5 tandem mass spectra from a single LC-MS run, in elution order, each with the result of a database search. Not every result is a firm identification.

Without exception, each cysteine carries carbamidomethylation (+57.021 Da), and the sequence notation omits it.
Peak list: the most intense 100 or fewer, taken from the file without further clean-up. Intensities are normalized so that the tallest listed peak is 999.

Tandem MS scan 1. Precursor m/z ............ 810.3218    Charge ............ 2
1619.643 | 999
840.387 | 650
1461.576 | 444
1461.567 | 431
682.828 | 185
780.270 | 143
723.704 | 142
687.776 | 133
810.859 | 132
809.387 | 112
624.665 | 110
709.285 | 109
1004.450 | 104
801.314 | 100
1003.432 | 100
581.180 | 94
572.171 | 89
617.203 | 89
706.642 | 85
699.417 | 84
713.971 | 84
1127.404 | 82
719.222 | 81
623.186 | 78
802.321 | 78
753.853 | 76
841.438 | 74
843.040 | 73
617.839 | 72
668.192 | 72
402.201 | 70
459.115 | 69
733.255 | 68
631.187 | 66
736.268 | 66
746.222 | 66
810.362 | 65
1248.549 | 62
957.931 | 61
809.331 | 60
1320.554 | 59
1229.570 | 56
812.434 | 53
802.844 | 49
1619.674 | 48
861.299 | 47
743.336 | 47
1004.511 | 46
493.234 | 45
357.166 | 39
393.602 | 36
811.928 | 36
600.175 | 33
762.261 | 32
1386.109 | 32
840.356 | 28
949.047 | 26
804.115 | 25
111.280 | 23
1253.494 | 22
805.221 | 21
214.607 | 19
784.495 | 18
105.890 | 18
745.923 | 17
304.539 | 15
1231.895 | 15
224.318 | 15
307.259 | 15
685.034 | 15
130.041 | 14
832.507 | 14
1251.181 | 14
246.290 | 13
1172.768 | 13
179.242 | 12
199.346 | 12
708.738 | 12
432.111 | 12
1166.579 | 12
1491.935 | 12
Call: GTSQY[+79.9663]YPSYSGSSR [fairly high]
Chemical formula: C66H95N18O28P
Precursor mass error: -0.6 ppm
Matched intensity: 42%
Protein match: Transcription factor E2-alpha (TCF3, P15923)
Species: Homo sapiens
Observed mass: 1618.629 Da
Stretches of unproven order: G1-T2, Q4-Y5, S8-Y9, S10-R14
Marked peaks:
m/z 493.234: y5
m/z 600.175: b5-17
m/z 617.203: b5
m/z 687.776: y11^2
m/z 743.336: y7
m/z 762.261: b6-18
m/z 780.270: b6
m/z 801.314: prec-18^2
m/z 840.387: y8
m/z 1003.432: y9
m/z 1127.404: b9
m/z 1461.567: y12
m/z 1619.643: prec

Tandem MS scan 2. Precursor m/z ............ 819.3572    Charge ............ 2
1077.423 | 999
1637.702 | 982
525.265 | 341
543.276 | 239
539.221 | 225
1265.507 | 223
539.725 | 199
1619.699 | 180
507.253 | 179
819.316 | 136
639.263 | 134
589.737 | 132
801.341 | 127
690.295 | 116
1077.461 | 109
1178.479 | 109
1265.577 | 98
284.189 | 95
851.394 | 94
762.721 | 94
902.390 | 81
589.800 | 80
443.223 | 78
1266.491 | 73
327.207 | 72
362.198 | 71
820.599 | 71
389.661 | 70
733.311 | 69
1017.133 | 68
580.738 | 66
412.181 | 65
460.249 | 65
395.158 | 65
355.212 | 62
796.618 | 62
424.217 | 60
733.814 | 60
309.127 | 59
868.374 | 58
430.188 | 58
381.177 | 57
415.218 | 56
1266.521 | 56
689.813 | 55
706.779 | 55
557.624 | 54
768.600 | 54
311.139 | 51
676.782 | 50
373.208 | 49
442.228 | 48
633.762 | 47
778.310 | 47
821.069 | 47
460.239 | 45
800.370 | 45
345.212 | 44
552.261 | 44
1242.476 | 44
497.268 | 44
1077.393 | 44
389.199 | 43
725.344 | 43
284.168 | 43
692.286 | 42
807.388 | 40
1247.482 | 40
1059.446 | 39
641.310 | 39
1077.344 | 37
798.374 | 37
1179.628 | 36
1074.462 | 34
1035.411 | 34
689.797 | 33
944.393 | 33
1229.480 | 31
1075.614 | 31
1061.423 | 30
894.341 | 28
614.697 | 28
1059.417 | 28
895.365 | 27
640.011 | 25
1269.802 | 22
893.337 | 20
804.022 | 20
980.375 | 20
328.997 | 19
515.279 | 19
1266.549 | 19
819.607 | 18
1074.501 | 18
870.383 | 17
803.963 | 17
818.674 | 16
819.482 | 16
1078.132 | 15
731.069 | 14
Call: ATSISTPSDSY[+79.9663]SSVR [high]
Chemical formula: C64H105N18O30P
Precursor mass error: +1.0 ppm
Matched intensity: 45%
Protein match: Centrosomal protein of 192 kDa (CEP192, Q8TEP8)
Species: Homo sapiens
Observed mass: 1636.700 Da
Stretches of unproven order: A1-T2, S10-R15
Marked peaks:
m/z 345.212: a4
m/z 373.208: b4
m/z 389.199: TSIS internal
m/z 442.228: b5-18
m/z 460.239: b5
m/z 539.221: y9^2
m/z 539.725: y9^2+i
m/z 543.276: b6-18
m/z 580.738: y10-18^2
m/z 589.737: y10^2
m/z 689.797: y12^2
m/z 733.311: y13^2
m/z 733.814: y13^2+i
m/z 778.310: y6
m/z 893.337: y7
m/z 980.375: y8
m/z 1059.417: y9-18
m/z 1077.423: y9
m/z 1178.479: y10
m/z 1247.482: y11-18
m/z 1265.507: y11
m/z 1266.521: y11+i
m/z 1637.702: prec

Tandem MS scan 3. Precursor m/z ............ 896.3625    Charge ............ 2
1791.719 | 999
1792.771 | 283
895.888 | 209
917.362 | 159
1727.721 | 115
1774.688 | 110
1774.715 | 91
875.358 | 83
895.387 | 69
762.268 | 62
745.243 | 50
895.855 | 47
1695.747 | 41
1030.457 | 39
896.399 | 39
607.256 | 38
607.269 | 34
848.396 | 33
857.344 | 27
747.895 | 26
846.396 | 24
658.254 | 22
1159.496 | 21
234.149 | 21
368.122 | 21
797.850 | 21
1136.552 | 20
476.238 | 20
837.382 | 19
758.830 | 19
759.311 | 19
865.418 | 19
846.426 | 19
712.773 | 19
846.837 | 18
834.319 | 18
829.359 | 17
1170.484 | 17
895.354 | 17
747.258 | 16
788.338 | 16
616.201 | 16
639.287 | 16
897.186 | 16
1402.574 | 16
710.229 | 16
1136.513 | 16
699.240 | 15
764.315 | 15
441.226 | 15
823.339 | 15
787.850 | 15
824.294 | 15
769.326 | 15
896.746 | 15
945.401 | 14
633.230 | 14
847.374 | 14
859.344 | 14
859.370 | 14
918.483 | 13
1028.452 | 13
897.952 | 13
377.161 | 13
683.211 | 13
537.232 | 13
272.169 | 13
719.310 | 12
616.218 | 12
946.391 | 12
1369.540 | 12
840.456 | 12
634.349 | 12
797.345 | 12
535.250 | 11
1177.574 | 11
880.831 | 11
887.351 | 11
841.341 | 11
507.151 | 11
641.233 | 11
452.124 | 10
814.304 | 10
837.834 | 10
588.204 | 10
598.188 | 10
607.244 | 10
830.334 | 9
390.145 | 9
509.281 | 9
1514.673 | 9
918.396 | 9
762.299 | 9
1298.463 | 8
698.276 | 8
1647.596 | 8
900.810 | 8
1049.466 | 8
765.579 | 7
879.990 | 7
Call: M[+15.9949]QNNEELPTY[+79.9663]EEAK [fairly high]
Chemical formula: C71H111N18O32PS
Precursor mass error: +1.9 ppm
Matched intensity: 43%
Protein match: Angiomotin (AMOT, Q4VCS5)
Species: Homo sapiens
Observed mass: 1790.710 Da
Stretches of unproven order: M1-Q2, N4-E5, P8-Y10, E11-K14
Marked peaks:
m/z 390.145: b3
m/z 476.238: y4
m/z 616.201: b5-17
m/z 633.230: b5
m/z 698.276: b6-64
m/z 745.243: b6-17
m/z 758.830: y12^2
m/z 762.268: b6
m/z 847.374: prec-98^2
m/z 857.344: b7-18
m/z 875.358: b7
m/z 887.351: prec-18^2
m/z 917.362: y7
m/z 1030.457: y8
m/z 1159.496: y9
m/z 1298.463: b10-18
m/z 1402.574: y11
m/z 1791.719: prec

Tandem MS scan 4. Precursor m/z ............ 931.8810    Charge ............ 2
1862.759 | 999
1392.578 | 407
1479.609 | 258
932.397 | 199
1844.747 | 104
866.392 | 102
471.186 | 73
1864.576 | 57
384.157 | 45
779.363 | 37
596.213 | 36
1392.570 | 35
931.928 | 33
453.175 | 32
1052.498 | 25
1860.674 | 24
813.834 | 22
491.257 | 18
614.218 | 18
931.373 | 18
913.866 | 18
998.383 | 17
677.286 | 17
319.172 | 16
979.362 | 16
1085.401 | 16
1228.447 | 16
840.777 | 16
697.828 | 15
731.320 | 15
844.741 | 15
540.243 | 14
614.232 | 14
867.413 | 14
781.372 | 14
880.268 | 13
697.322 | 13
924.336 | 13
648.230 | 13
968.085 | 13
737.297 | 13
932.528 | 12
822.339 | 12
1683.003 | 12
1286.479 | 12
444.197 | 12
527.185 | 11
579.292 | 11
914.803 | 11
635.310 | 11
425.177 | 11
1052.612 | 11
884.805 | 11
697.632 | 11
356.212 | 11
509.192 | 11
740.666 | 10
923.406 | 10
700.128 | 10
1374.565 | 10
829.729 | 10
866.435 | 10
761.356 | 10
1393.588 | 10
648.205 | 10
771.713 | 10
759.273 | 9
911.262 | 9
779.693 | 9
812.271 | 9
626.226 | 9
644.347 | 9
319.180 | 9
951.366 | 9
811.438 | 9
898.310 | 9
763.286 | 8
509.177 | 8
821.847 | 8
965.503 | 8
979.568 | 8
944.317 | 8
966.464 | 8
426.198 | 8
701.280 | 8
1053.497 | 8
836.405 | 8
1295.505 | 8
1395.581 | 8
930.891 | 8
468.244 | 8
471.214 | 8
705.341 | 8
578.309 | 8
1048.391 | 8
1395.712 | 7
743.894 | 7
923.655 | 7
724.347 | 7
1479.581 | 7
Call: GYYSPY[+79.9663]SVSGSGSTAGSR [fairly high]
Chemical formula: C76H112N21O32P
Precursor mass error: -2.4 ppm
Matched intensity: 63%
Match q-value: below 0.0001
Protein match: Plectin (PLEC, Q15149)
Species: Homo sapiens
Observed mass: 1861.747 Da
Stretches of unproven order: G1-Y2, P5-Y6, G10-S11, G12-S13, T14-A15, G16-R18
Marked peaks:
m/z 319.172: y3
m/z 384.157: b3
m/z 453.175: b4-18
m/z 471.186: b4
m/z 491.257: y5
m/z 614.218: PY[+79.9663]SVS internal
m/z 635.310: y7
m/z 761.356: y9-18
m/z 779.363: y9
m/z 821.847: y16^2
m/z 866.392: y10
m/z 898.310: b7
m/z 979.362: b8-18
m/z 1052.498: y12
m/z 1053.497: y12+i
m/z 1228.447: b11
m/z 1374.565: y14-18
m/z 1392.578: y14
m/z 1393.588: y14+i
m/z 1479.609: y15
m/z 1862.759: prec

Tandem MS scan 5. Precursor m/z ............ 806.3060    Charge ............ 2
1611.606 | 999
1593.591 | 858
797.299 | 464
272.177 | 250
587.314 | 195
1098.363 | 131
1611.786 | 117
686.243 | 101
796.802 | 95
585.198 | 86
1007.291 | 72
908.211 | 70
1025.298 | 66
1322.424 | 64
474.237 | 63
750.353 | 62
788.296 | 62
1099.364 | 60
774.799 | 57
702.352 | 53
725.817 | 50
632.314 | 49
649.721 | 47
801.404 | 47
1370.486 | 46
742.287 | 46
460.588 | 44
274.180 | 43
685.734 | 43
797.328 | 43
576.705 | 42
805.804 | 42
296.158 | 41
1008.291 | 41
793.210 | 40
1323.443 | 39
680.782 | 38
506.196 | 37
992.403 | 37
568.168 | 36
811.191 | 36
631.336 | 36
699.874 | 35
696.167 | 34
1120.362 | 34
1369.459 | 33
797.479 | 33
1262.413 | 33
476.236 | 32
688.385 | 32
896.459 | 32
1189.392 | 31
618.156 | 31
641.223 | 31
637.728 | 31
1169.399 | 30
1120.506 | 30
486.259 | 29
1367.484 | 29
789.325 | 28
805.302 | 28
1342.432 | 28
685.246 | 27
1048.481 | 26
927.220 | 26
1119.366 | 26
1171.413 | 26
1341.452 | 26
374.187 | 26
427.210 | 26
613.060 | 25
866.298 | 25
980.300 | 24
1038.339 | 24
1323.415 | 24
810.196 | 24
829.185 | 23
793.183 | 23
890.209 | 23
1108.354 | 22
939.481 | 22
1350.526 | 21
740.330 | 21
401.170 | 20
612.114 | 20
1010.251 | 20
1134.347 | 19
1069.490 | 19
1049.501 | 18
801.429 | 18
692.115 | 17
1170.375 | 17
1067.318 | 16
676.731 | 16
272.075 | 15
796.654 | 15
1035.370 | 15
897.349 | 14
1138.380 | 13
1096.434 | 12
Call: KDSS[+79.9663]S[+79.9663]QTMPVEDK [low]; or KDSSS[+79.9663]QT[+79.9663]MPVEDK [very low]; or KDS[+79.9663]SS[+79.9663]QTMPVEDK [very low]; or KDSS[+79.9663]SQT[+79.9663]MPVEDK [very low]
Observed mass: 1610.597 Da
Marked peaks for the first candidate:
m/z 641.223: y10^2
m/z 793.210: b6
m/z 797.299: prec-18^2
m/z 1007.291: b8-18
m/z 1008.291: b8-18+i
m/z 1025.298: b8
m/z 1096.434: y9-18

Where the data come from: Species of origin: Homo sapiens. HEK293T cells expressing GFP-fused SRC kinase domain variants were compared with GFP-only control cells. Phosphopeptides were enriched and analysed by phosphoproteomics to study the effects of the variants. Recorded for this sample: strain: HEK293T; material: cell lysate; extract: TiO2 phosphopeptide enrichment. For digestion, trypsin was used.